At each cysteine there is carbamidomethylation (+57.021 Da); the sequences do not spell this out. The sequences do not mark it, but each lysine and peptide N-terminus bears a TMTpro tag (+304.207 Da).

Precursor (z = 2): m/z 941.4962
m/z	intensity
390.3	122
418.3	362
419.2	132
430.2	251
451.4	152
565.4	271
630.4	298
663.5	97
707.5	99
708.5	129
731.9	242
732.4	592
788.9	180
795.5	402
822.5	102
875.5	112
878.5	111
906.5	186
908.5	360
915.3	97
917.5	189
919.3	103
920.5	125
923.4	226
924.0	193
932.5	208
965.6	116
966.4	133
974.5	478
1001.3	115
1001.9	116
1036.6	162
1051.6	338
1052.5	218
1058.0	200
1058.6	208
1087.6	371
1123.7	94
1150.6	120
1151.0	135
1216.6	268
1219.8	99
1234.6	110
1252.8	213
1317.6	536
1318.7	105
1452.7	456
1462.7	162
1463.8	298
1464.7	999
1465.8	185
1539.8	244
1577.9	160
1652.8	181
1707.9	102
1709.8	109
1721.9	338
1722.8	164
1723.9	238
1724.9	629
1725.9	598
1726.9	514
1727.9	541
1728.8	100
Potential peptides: {"LFTELGASEAESPAR": 0.99}
Formula: C76[13C]7H133N19[15N]2O28
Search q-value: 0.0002
Source protein: Transcriptional regulator, GntR family (KY5_7941, A0A291QMM7)
Residues: 171-185
Organism: Streptomyces formicae
Neutral mass: 1880.978 Da
Residues the ladder does not order: A10-E11, P13-A14
Ion assignments: 390.3 = a1+ | 418.3 = b1+ | 419.2 = b1+ 13C | 430.2 = y4+ | 565.4 = b2+ | 630.4 = y6+ | 795.5 = b4+ | 908.5 = b5+ | 917.5 = y9+ | 932.5 = prec-H2O++ | 965.6 = b6+ | 974.5 = y10+ | 1036.6 = b7+ | 1087.6 = y11+ | 1123.7 = b8+ | 1216.6 = y12+ | 1234.6 = b9-H2O+ | 1252.8 = b9+ | 1317.6 = y13+ | 1318.7 = y13+ 13C | 1452.7 = b11+ | 1464.7 = y14+ | 1465.8 = y14+ 13C | 1539.8 = b12+ | 1707.9 = b14+

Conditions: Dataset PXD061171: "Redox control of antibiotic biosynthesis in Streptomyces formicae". The sample derives from Streptomyces formicae. Sample conditions: material: whole-cell biomass; medium: SFM agar; time: 5 days growth. Digested with trypsin. Acquisition: CID on Orbitrap Eclipse. Fragment m/z values are accurate only to about 0.5.